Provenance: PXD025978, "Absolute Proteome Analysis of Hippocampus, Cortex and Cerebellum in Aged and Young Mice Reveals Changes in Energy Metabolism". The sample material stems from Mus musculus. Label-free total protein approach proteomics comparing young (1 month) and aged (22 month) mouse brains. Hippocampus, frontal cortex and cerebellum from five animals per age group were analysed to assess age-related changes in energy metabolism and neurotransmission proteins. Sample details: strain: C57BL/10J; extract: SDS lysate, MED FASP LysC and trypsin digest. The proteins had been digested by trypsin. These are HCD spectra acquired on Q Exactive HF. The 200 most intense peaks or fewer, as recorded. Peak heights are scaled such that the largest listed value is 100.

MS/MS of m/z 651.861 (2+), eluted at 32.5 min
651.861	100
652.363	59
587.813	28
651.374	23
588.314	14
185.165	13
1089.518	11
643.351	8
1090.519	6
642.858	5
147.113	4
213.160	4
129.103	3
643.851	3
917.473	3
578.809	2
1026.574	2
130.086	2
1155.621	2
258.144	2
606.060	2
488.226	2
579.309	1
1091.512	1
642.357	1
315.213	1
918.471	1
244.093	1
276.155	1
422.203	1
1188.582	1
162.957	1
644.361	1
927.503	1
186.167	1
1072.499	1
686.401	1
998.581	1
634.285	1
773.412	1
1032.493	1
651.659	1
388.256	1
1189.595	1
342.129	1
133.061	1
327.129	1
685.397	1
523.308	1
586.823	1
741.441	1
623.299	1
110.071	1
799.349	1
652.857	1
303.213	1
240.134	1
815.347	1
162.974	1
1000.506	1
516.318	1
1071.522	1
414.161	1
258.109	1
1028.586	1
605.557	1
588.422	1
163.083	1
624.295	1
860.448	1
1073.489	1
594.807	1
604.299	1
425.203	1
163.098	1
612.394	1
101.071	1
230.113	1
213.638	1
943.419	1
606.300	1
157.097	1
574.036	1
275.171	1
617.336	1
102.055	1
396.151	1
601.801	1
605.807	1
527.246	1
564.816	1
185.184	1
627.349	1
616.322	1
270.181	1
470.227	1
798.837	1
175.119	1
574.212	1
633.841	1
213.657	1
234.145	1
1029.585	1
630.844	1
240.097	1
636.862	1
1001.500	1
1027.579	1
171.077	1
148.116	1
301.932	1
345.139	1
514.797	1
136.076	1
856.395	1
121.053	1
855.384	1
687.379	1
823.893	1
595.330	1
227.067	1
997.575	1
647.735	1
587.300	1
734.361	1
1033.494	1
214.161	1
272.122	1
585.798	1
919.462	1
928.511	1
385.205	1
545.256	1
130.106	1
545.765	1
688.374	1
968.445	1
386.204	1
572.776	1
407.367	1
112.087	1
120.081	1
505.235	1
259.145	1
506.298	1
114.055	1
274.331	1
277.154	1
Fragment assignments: 147.11 [y1+ +K]; 303.21 [y2+ +R]; 523.31 [y9++]; 595.33 [y11++ +GS]; 114.06 [b1+ +(+42.01)-A]; 171.08 [b2+ +G]; 258.11 [b3+ +S]; 345.14 [b4+ +S]; 545.26 [b6+ +SL]; 1000.51 [b10+]; 578.81 [b11++ +R]; 129.10 [y1-H2O+]; 130.09 [y1-NH3+]; 612.39 [y5-NH3+]; 741.44 [y6-NH3+]; 1028.59 [y9-NH3+]; 514.80 [y9-NH3++]; 586.82 [y11-NH3++]; 240.10 [b3-H2O+]; 327.13 [b4-H2O+]; 414.16 [b5-H2O+]; 527.25 [b6-H2O+]; 230.11 [a3+]; 642.86 [parent-H2O++]; 643.35 [parent-NH3++]; 651.86 [parent++]; 102.06 [imm E]; 112.09 [imm R-NH3]; 130.11 [y1-H2O+ 13C]; 148.12 [y1+ 13C]; 579.31 [b11++ 13C]; 643.85 [parent-NH3++ 13C]; 652.36 [parent++ 13C]; 1029.59 [y9-NH3+ 13C]
Suggested sequence: (+42.01)-AGSSSLEAVRRK - fairly high
Mods: acetylation on the N-terminus | Molecular formula: C53H95N19O19 | Intensity explained: 55% | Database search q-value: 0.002 | Protein's organism: Mus musculus